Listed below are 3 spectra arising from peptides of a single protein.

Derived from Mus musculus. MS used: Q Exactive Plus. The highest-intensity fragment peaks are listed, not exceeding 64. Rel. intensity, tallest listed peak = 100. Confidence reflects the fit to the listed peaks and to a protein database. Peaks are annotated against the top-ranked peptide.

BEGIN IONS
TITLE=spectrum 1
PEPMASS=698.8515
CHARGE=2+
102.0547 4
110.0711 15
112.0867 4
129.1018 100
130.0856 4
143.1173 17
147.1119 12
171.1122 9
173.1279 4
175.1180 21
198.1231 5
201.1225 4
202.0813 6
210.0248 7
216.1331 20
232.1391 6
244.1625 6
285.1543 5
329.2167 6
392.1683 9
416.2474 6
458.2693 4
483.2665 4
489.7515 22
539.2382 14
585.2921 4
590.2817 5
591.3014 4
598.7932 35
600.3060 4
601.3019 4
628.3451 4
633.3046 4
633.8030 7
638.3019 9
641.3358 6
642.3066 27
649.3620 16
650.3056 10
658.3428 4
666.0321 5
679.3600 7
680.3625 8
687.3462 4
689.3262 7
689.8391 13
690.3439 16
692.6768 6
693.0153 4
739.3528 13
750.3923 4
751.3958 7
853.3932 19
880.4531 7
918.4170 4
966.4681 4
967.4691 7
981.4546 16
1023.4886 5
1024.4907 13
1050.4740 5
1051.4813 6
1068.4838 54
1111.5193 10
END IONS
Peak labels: 175.1180 = y1, 232.1391 = y2, 392.1683 = y3, 539.2382 = y4, 638.3019 = y5, 739.3528 = y6, 853.3932 = y7, 981.4546 = y8, 1068.4838 = y9, 598.7932 = y10^2+, 642.3066 = y11^2+, 201.1225 = b2, 329.2167 = b3, 416.2474 = b4, 658.3428 = b6, 1050.4740 = y9-H2O, 590.2817 = y10-NH3^2+, 633.3046 = y11-H2O^2+, 173.1279 = a2, 689.8391 = p-H2O^2+, 690.3439 = p-NH3^2+, 198.1231 = int. SK-H2O, 216.1331 = int. SK, 112.0867 = immonium R-NH3, 1051.4813 = y9-H2O 13C
Call: LSKSQNTVFC(cam)GR
Assignment confidence: 99%
Runners-up: none

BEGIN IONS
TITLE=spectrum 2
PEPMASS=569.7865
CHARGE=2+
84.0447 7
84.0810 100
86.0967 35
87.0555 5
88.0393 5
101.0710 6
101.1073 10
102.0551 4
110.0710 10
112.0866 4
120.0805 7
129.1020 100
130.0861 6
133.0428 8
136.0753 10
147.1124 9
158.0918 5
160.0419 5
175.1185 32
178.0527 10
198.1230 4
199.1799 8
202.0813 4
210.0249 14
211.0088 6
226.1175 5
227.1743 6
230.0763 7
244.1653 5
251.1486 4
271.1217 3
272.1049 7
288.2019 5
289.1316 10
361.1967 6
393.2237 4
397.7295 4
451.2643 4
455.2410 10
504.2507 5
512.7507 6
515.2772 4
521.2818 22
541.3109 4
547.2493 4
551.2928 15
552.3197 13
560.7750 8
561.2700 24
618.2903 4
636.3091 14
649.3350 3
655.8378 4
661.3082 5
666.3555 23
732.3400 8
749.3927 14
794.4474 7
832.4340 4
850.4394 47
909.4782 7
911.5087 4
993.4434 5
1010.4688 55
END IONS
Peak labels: 175.1185 = y1, 393.2237 = y3, 521.2818 = y4, 636.3091 = y5, 749.3927 = y6, 850.4394 = y7, 1010.4688 = y8, 289.1316 = b2, 618.2903 = b5, 158.0918 = y1-NH3, 504.2507 = y4-NH3, 832.4340 = y7-H2O, 993.4434 = y8-NH3, 271.1217 = b2-H2O, 272.1049 = b2-NH3, 101.1073 = a1, 560.7750 = p-H2O^2+, 561.2700 = p-NH3^2+, 84.0447 = immonium Q-NH3, 84.0810 = immonium K-NH3, 86.0967 = immonium L/I, 88.0393 = immonium D, 101.0710 = immonium Q, 112.0866 = immonium R-NH3, 120.0805 = immonium F, 133.0428 = immonium C(cam)
Call: KC(cam)TLDQAFR
Assignment confidence: 99%
Runners-up: none

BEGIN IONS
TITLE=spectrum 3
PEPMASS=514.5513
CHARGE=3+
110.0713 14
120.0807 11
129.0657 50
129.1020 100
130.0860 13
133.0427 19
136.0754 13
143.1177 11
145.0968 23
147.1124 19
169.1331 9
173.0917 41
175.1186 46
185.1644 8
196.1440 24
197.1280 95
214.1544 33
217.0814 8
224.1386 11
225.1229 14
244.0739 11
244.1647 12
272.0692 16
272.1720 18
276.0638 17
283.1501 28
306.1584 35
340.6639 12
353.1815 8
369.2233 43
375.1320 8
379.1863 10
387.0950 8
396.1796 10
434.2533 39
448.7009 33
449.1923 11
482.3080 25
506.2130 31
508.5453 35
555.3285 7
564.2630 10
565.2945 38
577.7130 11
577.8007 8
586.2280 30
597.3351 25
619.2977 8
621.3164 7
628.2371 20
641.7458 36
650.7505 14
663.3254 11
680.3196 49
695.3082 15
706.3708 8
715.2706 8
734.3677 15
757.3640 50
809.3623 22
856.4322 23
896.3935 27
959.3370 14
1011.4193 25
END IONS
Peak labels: 175.1186 = y1, 306.1584 = y2, 434.2533 = y3, 565.2945 = y4, 283.1501 = y4^2+, 680.3196 = y5, 340.6639 = y5^2+, 809.3623 = y6, 896.3935 = y7, 448.7009 = y7^2+, 1011.4193 = y8, 506.2130 = y8^2+, 586.2280 = y9^2+, 650.7505 = y10^2+, 396.1796 = y6-H2O^2+, 577.7130 = y9-NH3^2+, 641.7458 = y10-H2O^2+, 224.1386 = b2-H2O, 225.1229 = b2-NH3, 353.1815 = b3-H2O, 628.2371 = b5-H2O, 715.2706 = b6-H2O, 959.3370 = b8-H2O, 214.1544 = a2, 508.5453 = p-H2O^3+, 217.0814 = int. SE, 276.0638 = int. C(cam)D, 133.0427 = immonium C(cam)
Call: QIEC(cam)DSEDMKMR
Assignment confidence: 99%
Runners-up: none

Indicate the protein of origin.
THO complex subunit 1 (Thoc1, Q8R3N6).

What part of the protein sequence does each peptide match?
KCTLDQAFR (48-56), LSKSQNTVFCGR (147-158), QIECDSEDMKMR (601-612).

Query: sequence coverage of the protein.
33 of 657 residues; coverage 5%.